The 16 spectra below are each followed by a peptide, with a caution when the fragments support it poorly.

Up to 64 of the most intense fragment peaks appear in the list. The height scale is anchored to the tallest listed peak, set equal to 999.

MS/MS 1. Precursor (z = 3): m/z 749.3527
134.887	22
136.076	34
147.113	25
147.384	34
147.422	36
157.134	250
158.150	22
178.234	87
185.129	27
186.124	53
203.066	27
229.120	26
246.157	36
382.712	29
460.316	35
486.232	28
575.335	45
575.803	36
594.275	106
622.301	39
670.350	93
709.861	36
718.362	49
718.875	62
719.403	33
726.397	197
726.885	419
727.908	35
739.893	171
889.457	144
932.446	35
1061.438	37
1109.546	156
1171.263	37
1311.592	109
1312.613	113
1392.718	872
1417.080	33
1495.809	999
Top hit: not identified
Observed mass: 2245.036 Da

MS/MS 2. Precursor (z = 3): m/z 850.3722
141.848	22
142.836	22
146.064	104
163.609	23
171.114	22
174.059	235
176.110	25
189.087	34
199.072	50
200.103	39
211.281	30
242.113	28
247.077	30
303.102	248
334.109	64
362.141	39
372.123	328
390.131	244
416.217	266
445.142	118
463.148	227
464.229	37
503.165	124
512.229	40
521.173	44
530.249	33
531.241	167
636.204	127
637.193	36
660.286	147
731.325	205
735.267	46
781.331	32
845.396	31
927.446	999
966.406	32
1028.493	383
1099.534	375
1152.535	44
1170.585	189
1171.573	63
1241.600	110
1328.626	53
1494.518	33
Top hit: no reliable match
Observed mass: 2548.095 Da

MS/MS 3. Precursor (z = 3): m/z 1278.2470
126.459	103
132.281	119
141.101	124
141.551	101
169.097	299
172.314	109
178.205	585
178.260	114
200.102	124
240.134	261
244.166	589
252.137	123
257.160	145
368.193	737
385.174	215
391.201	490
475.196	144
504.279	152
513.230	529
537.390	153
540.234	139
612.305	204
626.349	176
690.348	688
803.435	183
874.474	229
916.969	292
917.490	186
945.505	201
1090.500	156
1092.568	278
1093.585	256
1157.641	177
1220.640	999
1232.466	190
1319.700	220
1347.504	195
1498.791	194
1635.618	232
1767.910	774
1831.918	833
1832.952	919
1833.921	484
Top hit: AM[Oxidation]AGGDEAAGGEAGADSAEPAAQPATDQVQFAALGELM[Oxidation]PK
Confidence: 90%
Molecular formula: C159H250N44O62S2
Protein: Fatty acid synthase (LOC113498344, A0A7E5W0P0)
Protein's organism: Trichoplusia ni
Observed mass: 3831.719 Da
Fragment assignments: 244.17: y_2, 391.20: y_3, 504.28: y_4, 690.35: y_6, 803.44: y_7, 874.47: y_8, 945.51: y_9, 1092.57: y_10, 1220.64: y_11, 1319.70: y_12, 1831.92: y_17, 1232.47: b_15, 1347.50: b_16, 626.35: y_6-CH4SO, 1498.79: y_14-CH4SO, 200.10: AAG internal, 240.13: PAA internal, 368.19: PAAQ internal, 385.17: SAEP internal, 513.23: PATDQ internal

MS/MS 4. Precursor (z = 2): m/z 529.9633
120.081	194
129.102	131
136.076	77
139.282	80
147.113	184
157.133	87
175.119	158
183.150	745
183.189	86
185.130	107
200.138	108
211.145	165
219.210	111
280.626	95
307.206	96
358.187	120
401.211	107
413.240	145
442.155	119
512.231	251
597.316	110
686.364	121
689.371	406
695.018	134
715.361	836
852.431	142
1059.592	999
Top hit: no confident match
Observed mass: 1057.912 Da

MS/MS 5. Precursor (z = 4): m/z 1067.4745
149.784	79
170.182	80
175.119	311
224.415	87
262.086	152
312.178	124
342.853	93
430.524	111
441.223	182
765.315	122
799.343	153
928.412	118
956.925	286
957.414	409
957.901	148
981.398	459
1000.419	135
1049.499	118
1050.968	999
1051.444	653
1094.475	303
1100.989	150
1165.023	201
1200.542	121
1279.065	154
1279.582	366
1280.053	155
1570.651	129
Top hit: QRSDYDTDLSESEAISAAQVTSPASAPSETEDESRDEHR
Confidence: 90%
Molecular formula: C171H268N52O76
Protein: Protein hu-li tai shao isoform X1 (LOC113496708, A0A7E5VTZ6)
Protein's organism: Trichoplusia ni
Observed mass: 4265.869 Da
Fragment assignments: 175.12: y_1, 312.18: y_2, 441.22: y_3, 928.41: y_7, 956.93: y_17²⁺, 1000.42: y_18²⁺, 1050.97: y_19²⁺, 1279.07: y_24²⁺, 765.32: b_6, 981.40: b_8, 1094.48: b_9, 799.34: b_14²⁺

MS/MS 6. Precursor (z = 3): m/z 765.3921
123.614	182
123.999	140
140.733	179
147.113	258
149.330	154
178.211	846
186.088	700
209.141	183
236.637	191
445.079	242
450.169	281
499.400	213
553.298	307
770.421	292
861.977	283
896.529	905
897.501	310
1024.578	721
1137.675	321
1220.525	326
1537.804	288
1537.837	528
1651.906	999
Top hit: unidentified
Observed mass: 2293.154 Da

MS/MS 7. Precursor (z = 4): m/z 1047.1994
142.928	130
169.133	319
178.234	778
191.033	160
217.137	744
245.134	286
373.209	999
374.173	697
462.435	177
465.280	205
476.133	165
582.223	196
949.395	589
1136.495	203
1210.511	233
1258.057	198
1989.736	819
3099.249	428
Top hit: LMELANAESQHADM[Oxidation]DQDKDDDDADYYRQEVGVEPEK
Confidence: 60%
Observed mass: 4184.768 Da
Fragment assignments: 373.21: y_3, 3099.25: y_26, 245.13: b_2, 374.17: b_3, 949.40: b_17-H2O²⁺, 217.14: a_2

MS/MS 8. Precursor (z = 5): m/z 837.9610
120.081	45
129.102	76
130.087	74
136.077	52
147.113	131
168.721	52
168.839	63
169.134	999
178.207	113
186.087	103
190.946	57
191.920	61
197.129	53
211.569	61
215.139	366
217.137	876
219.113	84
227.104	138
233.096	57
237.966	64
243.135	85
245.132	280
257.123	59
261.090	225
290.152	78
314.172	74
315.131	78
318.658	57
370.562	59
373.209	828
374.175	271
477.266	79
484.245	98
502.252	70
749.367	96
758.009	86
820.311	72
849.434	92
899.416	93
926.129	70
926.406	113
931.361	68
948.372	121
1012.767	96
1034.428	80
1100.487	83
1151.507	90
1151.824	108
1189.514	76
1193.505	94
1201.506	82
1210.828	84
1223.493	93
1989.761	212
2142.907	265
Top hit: LMELANAESQHADM[Oxidation]DQDKDDDDADYYRQEVGVEPEK
Confidence: 60%
Observed mass: 4184.769 Da
Fragment assignments: 147.11: y_1, 373.21: y_3, 502.25: y_4, 899.42: y_15²⁺, 2142.91: y_18, 245.13: b_2, 374.18: b_3, 129.10: y_1-H2O, 130.09: y_1-NH3, 484.25: y_4-H2O, 217.14: a_2, 257.12: ANA internal, 314.17: ELA internal, 315.13: NAE internal, 136.08: Imm-Y

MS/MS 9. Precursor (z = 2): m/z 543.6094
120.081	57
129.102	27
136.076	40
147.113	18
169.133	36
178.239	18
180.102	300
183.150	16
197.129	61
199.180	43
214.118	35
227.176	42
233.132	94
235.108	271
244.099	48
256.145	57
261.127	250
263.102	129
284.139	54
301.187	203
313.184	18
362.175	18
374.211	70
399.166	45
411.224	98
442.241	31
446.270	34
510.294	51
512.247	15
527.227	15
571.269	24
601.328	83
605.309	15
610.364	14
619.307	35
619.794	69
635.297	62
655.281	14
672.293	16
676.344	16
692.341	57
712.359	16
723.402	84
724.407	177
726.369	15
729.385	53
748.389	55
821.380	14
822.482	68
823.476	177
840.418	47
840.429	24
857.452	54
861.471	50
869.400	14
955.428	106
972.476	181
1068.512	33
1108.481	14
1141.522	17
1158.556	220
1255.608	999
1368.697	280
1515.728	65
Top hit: no confident match
Observed mass: 1085.204 Da

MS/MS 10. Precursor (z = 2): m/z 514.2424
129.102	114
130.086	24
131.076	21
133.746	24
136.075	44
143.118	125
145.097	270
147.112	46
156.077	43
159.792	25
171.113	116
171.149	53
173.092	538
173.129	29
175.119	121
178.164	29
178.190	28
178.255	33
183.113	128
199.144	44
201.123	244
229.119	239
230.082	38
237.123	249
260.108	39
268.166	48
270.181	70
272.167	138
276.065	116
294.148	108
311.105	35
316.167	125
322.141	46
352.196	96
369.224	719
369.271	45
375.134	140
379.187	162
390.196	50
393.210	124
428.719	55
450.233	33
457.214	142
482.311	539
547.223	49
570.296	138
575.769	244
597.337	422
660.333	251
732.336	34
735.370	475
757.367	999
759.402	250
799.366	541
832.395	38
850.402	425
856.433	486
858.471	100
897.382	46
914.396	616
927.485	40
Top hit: LDGGDIYM[Oxidation]K
Confidence: 95%
Molecular formula: C44H70N10O16S
Protein: Protein-lysine N-methyltransferase SMYD4 (LOC113491641, A0A7E5V8A6)
Protein's organism: Trichoplusia ni
Observed mass: 1026.470 Da
Fragment assignments: 147.11: y_1, 294.15: y_2, 457.21: y_3, 570.30: y_4, 799.37: y_7, 914.40: y_8, 229.12: b_2, 129.10: y_1-H2O, 130.09: y_1-NH3, 735.37: y_7-CH4SO, 201.12: a_2, 136.08: Imm-Y

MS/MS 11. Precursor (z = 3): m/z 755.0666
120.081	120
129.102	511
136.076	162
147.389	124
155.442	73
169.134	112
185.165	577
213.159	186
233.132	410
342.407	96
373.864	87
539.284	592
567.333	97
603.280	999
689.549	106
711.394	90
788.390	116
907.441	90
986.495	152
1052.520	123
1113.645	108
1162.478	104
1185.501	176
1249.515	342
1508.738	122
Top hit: no reliable match
Observed mass: 2262.178 Da

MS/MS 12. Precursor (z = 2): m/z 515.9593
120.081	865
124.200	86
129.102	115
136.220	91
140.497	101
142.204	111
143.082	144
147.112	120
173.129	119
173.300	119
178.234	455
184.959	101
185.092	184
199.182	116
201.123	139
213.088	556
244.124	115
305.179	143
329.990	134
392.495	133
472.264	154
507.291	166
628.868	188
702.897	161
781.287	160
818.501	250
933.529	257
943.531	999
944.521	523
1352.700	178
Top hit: unidentified
Observed mass: 1029.904 Da

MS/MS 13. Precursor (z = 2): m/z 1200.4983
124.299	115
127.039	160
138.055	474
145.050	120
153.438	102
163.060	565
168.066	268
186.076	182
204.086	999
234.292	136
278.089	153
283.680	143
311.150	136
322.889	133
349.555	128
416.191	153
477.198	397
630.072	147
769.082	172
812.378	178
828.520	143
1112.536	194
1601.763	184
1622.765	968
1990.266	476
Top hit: unknown
Observed mass: 2398.982 Da

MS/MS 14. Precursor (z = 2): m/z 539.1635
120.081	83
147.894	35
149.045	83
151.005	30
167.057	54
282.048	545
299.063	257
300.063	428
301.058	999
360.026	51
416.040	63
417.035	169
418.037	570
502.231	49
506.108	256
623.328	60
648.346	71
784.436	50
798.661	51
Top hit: no reliable match
Observed mass: 1076.312 Da

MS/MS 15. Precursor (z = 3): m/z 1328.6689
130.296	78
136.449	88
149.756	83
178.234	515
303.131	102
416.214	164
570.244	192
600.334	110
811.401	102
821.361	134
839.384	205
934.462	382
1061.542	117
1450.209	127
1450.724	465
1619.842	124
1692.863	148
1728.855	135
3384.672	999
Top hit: TSNLLAPSTAEPIDTQLNVLEQDSASNIVDDKQEVTK
Confidence: 60%
Observed mass: 3982.985 Da
Fragment assignments: 1061.54: y_9, 1450.21: y_26²⁺, 3384.67: y_31, 1692.86: y_31²⁺, 303.13: b_3, 416.21: b_4, 600.33: b_6

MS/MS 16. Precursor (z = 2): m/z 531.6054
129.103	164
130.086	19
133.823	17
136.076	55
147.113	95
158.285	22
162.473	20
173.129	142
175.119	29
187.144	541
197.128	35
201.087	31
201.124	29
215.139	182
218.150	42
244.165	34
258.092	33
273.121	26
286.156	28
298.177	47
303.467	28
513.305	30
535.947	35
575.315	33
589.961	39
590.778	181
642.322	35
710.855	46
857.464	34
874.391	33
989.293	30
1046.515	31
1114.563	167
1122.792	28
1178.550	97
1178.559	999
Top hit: unknown
Observed mass: 1061.196 Da

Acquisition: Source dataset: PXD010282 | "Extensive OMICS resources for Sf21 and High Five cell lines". The study's record names Spodoptera frugiperda and Trichoplusia ni. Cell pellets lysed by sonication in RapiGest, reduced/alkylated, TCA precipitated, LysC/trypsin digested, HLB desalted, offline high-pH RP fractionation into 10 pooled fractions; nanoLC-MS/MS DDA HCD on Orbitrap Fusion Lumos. Digestion enzyme: trypsin. Note that fragments of known charge are reported as if singly charged.